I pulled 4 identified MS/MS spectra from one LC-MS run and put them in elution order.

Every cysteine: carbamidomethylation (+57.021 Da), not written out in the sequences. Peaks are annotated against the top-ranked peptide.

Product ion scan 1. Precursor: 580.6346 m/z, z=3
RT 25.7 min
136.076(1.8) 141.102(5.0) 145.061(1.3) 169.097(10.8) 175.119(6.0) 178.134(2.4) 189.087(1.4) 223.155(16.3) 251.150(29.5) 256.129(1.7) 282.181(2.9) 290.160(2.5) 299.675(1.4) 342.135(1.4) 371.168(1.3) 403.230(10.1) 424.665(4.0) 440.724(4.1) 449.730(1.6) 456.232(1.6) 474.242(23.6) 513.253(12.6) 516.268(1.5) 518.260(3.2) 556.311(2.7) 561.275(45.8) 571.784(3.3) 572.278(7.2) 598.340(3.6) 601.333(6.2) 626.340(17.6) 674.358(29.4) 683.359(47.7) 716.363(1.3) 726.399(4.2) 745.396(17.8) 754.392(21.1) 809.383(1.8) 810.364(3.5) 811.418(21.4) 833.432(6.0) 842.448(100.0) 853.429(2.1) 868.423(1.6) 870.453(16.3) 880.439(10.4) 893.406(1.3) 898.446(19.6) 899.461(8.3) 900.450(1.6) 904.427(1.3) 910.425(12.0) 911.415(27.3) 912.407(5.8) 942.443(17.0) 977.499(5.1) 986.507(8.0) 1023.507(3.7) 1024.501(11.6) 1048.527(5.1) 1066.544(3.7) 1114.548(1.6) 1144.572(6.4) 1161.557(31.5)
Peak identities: 141.102 is int PA-CO, 145.061 is int GS, 169.097 is int PA, 175.119 is y1, 256.129 is int SPA, 282.181 is int PAL, 440.724 is b12-H2O++, 449.730 is b12++, 456.232 is b6, 474.242 is y5, 513.253 is b7, 561.275 is y6, 598.340 is a8, 626.340 is b8, 674.358 is y7, 683.359 is b9, 726.399 is a10, 745.396 is y8, 754.392 is b10, 811.418 is b11, 842.448 is y9, 870.453 is precursor++, 880.439 is b12-H2O, 898.446 is b12, 977.499 is b13-H2O, 986.507 is y11, 1048.527 is b14-H2O, 1066.544 is b14
Proposed peptide: RAGGGGGLGAGSPALSGGQGR [confident, 99%]
Error: -0.2 ppm
Taxon: Homo sapiens
Another precursor seems to contribute: HLTYENVER/2 at m/z 580.79, with 251.150 is b2, 403.230 is y3, 809.383 is y6, 910.425 is y7, 1023.507 is y8

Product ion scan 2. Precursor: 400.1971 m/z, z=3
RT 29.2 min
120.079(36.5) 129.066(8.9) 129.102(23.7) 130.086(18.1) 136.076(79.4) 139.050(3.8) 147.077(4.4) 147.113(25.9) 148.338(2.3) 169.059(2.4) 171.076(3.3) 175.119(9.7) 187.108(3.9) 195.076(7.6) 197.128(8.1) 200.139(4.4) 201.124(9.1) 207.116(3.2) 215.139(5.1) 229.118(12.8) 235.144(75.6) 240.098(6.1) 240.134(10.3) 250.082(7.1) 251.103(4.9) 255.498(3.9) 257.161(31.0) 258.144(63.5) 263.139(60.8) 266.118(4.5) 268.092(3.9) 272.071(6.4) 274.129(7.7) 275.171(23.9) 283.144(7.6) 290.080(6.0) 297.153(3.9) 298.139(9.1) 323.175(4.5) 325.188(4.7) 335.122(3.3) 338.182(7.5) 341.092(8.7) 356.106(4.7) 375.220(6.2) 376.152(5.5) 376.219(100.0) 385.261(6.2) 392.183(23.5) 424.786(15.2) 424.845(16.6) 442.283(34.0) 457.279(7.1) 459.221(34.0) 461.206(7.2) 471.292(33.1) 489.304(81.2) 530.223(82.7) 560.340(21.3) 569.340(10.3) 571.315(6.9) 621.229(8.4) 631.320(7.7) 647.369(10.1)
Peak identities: 129.102 is y1-H2O, 130.086 is y1-NH3, 136.076 is imm. Y, 147.113 is y1, 197.128 is int LT-H2O, 201.124 is int VE-CO, 215.139 is int LT, 229.118 is int VE, 235.144 is a2, 257.161 is y2-H2O, 258.144 is y2-NH3, 263.139 is b2, 272.071 is int EC-H2O, 275.171 is y2, 290.080 is int EC, 376.219 is y3, 392.183 is b3, 471.292 is y4-H2O, 489.304 is y4, 560.340 is y5, 621.229 is b5-H2O, 647.369 is y6
Proposed peptide: YVECSALTQK [confident, 99%]
Error: -0.4 ppm

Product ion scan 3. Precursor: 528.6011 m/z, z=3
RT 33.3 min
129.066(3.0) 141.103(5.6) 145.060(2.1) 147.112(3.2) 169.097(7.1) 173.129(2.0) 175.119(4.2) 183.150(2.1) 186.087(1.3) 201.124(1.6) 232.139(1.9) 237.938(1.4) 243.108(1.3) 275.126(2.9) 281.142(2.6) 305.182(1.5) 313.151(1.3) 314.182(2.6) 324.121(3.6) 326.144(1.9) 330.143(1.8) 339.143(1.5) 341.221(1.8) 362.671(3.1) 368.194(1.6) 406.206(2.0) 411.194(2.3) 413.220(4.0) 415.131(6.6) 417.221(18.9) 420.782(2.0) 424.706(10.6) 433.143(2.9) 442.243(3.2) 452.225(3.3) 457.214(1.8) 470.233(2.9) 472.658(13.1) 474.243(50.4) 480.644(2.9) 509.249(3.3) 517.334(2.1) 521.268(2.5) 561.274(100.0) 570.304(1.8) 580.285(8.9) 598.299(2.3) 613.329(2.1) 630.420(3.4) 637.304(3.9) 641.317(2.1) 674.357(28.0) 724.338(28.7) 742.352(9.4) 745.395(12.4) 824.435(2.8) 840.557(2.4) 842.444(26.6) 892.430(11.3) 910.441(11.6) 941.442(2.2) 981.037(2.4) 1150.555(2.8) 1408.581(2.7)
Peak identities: 129.066 is b2, 141.103 is int PA-CO, 145.060 is int GS, 169.097 is int PA, 173.129 is int LS-CO, 175.119 is y1, 186.087 is b3, 201.124 is int LS, 232.139 is y2, 243.108 is b4, 281.142 is y6++, 313.151 is int AGSP, 330.143 is int SGGQ, 339.143 is b6-H2O, 413.220 is y9-NH3++, 417.221 is y4, 442.243 is a7, 452.225 is b7-H2O, 457.214 is y5-NH3, 470.233 is b7, 474.243 is y5, 509.249 is b8-H2O, 561.274 is y6, 580.285 is b9-H2O, 598.299 is b9, 637.304 is b10-H2O, 674.357 is y7, 724.338 is b11-H2O, 742.352 is b11, 745.395 is y8, 824.435 is y9-H2O, 842.444 is y9, 892.430 is b13-H2O, 910.441 is b13
Proposed peptide: AGGGGGLGAGSPALSGGQGR [confident, 99%]
Error: +0.2 ppm
Taxon: Homo sapiens

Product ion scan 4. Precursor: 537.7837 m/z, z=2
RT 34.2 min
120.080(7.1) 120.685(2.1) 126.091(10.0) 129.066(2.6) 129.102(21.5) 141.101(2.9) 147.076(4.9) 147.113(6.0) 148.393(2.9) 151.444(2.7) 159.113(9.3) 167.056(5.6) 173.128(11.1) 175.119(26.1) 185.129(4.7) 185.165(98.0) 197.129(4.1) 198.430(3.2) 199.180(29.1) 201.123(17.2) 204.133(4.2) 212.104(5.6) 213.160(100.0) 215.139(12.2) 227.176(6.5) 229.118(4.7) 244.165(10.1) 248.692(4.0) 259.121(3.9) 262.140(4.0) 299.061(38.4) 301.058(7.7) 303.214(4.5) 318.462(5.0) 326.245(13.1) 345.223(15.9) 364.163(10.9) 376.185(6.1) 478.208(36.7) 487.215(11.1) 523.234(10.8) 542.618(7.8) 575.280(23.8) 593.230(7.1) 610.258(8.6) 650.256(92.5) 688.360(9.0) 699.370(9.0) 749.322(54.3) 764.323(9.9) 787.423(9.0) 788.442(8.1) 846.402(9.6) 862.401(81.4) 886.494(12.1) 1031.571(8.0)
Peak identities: 129.102 is y1-H2O, 147.113 is y1, 185.165 is a2, 204.133 is y2, 213.160 is b2, 326.245 is b3, 364.163 is y3, 478.208 is y5, 593.230 is y6, 650.256 is y7, 749.322 is y8, 862.401 is y9
Proposed peptide: IVIVGDGGCGK [confident, 99%]
Error: -1.0 ppm

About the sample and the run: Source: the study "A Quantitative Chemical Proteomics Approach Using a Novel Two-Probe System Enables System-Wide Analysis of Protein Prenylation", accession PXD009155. The study's record names Homo sapiens and Mus musculus. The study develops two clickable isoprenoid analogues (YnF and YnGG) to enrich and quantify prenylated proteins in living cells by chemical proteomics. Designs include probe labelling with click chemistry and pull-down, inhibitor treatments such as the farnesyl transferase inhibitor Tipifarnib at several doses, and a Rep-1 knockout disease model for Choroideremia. Proteins were subjected to digestion with trypsin. Mass spectrometer used: Q Exactive.